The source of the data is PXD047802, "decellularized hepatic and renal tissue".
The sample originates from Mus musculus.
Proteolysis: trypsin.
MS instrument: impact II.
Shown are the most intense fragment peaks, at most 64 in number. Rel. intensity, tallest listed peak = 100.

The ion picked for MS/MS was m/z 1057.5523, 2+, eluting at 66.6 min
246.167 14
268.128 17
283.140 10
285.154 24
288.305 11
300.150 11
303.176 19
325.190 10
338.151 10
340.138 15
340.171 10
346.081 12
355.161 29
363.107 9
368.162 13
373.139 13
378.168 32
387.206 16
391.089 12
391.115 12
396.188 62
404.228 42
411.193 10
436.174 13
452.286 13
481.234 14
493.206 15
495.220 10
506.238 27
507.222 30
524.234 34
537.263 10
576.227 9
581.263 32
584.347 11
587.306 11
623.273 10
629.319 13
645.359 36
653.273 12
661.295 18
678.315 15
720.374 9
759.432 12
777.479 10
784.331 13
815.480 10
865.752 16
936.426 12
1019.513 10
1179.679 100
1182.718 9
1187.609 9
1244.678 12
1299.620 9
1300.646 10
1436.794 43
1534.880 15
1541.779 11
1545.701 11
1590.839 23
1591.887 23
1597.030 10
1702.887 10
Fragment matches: {"y(3) +GAR": 303.176, "y(4) +T": 404.228, "y(7) +AGL": 645.359, "y(9) +GI": 815.480, "y(13)": 1179.679, "y(16) +P(ox)GS": 1436.794, "y(18) +GP": 1590.839, "b(3) +GPP(ox)": 268.128, "b(5) +GA": 396.188, "b(6) +Q": 524.234, "b(7) +G": 581.263, "b(8) +P": 678.315, "b(15)": 1299.620, "y(4)-NH3": 387.206, "b(5)-H2O": 378.168, "b(6)-H2O": 506.238, "b(6)-NH3": 507.222, "b(8)-NH3": 661.295, "internal QGP": 283.140, "internal PP(ox)GS": 355.161, "internal PLGIA": 452.286}
Sequence: GPP(ox)GAQGPP(ox)GSPGPLGIAGLTGAR [outside chance]
Precursor neutral mass: 2113.090 Da